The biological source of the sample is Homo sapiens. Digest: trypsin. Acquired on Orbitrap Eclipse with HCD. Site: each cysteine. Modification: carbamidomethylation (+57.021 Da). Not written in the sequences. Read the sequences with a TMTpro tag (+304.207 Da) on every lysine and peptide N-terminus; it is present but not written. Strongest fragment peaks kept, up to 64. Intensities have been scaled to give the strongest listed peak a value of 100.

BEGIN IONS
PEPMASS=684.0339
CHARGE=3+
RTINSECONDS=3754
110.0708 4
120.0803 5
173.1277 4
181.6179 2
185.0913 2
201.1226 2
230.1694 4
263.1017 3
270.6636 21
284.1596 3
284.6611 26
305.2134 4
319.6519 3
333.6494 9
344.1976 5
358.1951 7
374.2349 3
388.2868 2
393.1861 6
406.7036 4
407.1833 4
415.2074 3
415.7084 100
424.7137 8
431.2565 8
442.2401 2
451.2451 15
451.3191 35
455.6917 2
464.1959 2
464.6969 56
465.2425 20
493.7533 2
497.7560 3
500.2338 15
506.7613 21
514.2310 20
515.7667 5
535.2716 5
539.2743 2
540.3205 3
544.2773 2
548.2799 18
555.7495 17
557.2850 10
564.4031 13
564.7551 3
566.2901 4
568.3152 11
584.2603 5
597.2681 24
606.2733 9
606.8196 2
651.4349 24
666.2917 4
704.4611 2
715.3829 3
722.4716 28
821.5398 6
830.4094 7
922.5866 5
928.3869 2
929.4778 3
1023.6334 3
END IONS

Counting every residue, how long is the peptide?
Residues: 13.

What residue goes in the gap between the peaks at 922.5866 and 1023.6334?
With a residue mass of 101.0477, threonine (T) matches the gap of 101.0468.

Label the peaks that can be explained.
451.3191 (y1 +K); 564.4031 (y2 +I); 651.4349 (y3 +S); 722.4716 (y4 +A); 821.5398 (y5 +V); 922.5866 (y6 +T); 1023.6334 (y7 +T); 666.2917 (b3 +S[Phospho]GH); 333.6494 (b3²⁺); 407.1833 (b4²⁺ +F); 928.3869 (b5 +D); 464.6969 (b5²⁺); 514.2310 (b6²⁺ +V); 564.7551 (b7²⁺ +T); 704.4611 (y4-H2O); 431.2565 (b2-H3PO4); 568.3152 (b3-H3PO4); 284.6611 (b3-H3PO4²⁺); 715.3829 (b4-H3PO4); 358.1951 (b4-H3PO4²⁺); 830.4094 (b5-H3PO4); 415.7084 (b5-H3PO4²⁺); 455.6917 (b5-H2O²⁺); 929.4778 (b6-H3PO4); 465.2425 (b6-H3PO4²⁺); 515.7667 (b7-H3PO4²⁺); 555.7495 (b7-H2O²⁺); 566.2901 (b8-H3PO4²⁺); 606.2733 (b8-H2O²⁺); 173.1277 (internal VT-CO); 201.1226 (internal VT); 263.1017 (internal FD); 110.0708 (imm. H); 120.0803 (imm. F); 305.2134 (cleaved tag)

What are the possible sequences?
S[Phospho]GHFDVTTVASIK
Confidence in the match: high
Other contenders: none in contention

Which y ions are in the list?
y1, y2, y3, y4, y5, y6 and y7.

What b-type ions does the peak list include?
b3, b4, b5, b6 and b7.

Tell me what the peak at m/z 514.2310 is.
The identity of the m/z 514.2310 peak is b6²⁺: the first 6 residues (SGHFDV), charge 2+.

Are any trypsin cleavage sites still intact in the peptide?
Missed sites: 0.